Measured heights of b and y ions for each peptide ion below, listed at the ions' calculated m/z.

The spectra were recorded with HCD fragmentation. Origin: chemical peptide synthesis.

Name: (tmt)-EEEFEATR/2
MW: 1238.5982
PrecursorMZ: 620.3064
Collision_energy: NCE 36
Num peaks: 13
175.119 50 y1
276.167 5 y2
347.204 36 y3
359.213 16 b1
476.246 5 y4
488.255 21 b2
617.298 69 b3
623.315 32 y5
752.357 21 y6
764.366 54 b4
881.400 32 y7
893.409 100 b5
964.446 47 b6

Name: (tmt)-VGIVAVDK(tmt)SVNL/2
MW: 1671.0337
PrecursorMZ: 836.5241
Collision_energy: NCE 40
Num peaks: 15
246.145 4 y2
329.239 14 b1
386.260 26 b2
499.344 100 b3
598.413 68 b4
620.905 13 b8^2+
664.421 25 b9^2+
669.450 57 b5
768.518 23 b6
789.503 47 y5
883.545 47 b7
904.530 20 y6
1003.599 10 y7
1074.636 14 y8
1173.704 9 y9

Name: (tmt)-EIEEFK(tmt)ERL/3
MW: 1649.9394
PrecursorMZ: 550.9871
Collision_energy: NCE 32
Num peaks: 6
461.290 100 y5^2+
525.811 50 y6^2+
601.339 50 b3
617.858 50 b6^2+
682.379 100 b7^2+
730.382 50 b4